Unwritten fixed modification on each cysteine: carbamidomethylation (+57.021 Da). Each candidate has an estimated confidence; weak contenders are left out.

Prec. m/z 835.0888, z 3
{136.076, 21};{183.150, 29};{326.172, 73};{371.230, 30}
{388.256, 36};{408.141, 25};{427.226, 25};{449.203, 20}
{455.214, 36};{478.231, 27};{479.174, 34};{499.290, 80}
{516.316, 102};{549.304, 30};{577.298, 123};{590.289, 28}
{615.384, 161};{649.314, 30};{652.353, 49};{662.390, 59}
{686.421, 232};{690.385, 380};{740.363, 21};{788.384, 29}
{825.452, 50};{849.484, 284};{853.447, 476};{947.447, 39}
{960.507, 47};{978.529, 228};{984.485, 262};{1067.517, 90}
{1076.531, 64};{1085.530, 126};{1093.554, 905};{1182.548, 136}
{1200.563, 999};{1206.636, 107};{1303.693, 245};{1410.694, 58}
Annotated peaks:
mz,ion
388.256,y3+ +QLK
516.316,y4+ +Q
615.384,y5+ +V
686.421,y6+ +A
849.484,y7+ +Y
978.529,y8+ +E
1093.554,y9+ +D
1206.636,y10+ +I
1303.693,y11+ +P
652.353,y11++
478.231,b4+
577.298,b5+ +V
690.385,b6+ +I
853.447,b7+ +Y
427.226,b7++
984.485,b8+ +M
1085.530,b9+ +T
1200.563,b10+ +D
649.314,b11++ +P
1410.694,b12+ +I
371.230,y3-NH3+
499.290,y4-NH3+
960.507,y8-H2O+
1076.531,y9-NH3+
1067.517,b9-H2O+
1182.548,b10-H2O+
549.304,a5+
662.390,a6+
825.452,a7+
326.172,internal-DPI
408.141,internal-DEY
449.203,internal-GYEV
455.214,internal-PIDE
479.174,internal-DEYA
136.076,imm. Y
Top hit: KGYEVIYMTDPIDEYAVQQLK
Estimated confidence: near certain, 99%
Formula: C114H175N25O36S; Monoisotopic mass: 2502.2352 Da; Protein match: Heat shock protein 90 (BN1205_082150, A0A0F7V6Y1); Position in protein: 491-511

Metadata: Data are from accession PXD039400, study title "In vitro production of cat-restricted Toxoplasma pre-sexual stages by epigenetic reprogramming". Species listed for the study: Homo sapiens and Toxoplasma gondii RH. Recorded for this sample: strain: RH AP2XII-1 mAID / AP2XI-2 mAID; material: infected human foreskin fibroblast cells; genotype: AP2XII-1 and AP2XI-2 conditional double knockdown (auxin-inducible degron); treatment: indole-3-acetic acid (AP2 depletion); time: 48 h; medium: DMEM with 10% fetal bovine serum. Enzymatic digestion was performed using trypsin. The mass spectrometer used for acquisition was Q Exactive HF.